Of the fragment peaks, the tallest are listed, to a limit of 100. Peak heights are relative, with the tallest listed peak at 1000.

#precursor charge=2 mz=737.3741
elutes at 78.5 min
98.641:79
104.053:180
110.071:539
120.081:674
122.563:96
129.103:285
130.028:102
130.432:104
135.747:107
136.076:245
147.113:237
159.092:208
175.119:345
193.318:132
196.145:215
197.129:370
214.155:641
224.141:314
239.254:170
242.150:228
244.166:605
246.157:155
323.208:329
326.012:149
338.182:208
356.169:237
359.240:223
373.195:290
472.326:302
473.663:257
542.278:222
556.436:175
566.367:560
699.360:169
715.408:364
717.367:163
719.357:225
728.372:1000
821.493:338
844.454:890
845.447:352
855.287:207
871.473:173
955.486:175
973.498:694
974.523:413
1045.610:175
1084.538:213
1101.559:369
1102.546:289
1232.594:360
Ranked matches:
- QLMQEEQDLLAR [confident]
PTMs: none
Monoisotopic mass: 1472.7293 Da
Mass error: +2.9 ppm
Matched intensity: 46%
Backbone bonds with an ion: 9 of 11
Source protein: Trichoplein keratin filament-binding protein (TCHP, Q9BT92)
Organism: Homo sapiens
Observed mass: 1472.734 Da
Peaks accounted for:
728.372,prec-18(2+)
844.454,y7
973.498,y8
214.155,a2
1101.559,y9
715.408,y6
1232.594,y10
175.119,y1
224.141,b2-18
472.326,y4
373.195,b3
356.169,b3-17
242.150,b2
359.240,y3
542.278,y9-18(2+)
1084.538,y9-17
104.053,imm(M)
955.486,y8-18
246.157,y2

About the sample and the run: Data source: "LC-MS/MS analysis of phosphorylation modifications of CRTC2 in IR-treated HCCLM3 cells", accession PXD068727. Sample from Homo sapiens. Protease used: trypsin. Fragment spectra were generated by HCD and measured on Orbitrap Eclipse.